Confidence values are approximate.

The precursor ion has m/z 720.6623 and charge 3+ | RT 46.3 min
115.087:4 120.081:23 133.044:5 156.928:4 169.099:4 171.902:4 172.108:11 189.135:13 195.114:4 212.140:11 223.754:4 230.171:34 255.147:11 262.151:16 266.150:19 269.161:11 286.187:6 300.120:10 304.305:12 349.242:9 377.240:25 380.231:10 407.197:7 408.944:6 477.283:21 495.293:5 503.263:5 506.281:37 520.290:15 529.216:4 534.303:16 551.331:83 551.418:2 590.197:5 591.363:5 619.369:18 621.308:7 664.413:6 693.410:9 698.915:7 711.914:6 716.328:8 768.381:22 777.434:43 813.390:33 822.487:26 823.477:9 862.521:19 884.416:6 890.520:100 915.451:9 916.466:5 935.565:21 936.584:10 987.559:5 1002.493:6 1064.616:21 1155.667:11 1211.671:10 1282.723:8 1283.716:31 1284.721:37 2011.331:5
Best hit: (tmt)-FDEFFSGGC(cam)APGANPDSR [0.98]
Mods: a TMT 6/10/11-plex tag on the N-terminus and carbamidomethylation on C9
Precursor mass error: +3.2 ppm
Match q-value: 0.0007
Protein match: Inhibitor of carbonic anhydrase (Inhca, A0ABK0LXQ3)
Taxon: Rattus norvegicus
Order not fixed by the main ion series: D2-E3, G7-C9, G12-D16, S17-R18
Ions assigned: [(120.081, "Imm-F"), (133.044, "Imm-C(cam)"), (230.171, "tag ion"), (262.151, "y2"), (349.242, "a1"), (377.240, "b1"), (407.197, "y8++"), (621.308, "b3"), (716.328, "y7"), (768.381, "b4"), (813.390, "y8"), (884.416, "y9"), (915.451, "b5"), (1002.493, "b6")]

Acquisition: This one is from Rattus norvegicus. Experimental condition: material: adenohypophysis; multiplexed conditions: negative control and GnRH (gonadorelin) treated. Proteolytic enzyme: trypsin. Instrument and fragmentation method: Q Exactive HF, HCD.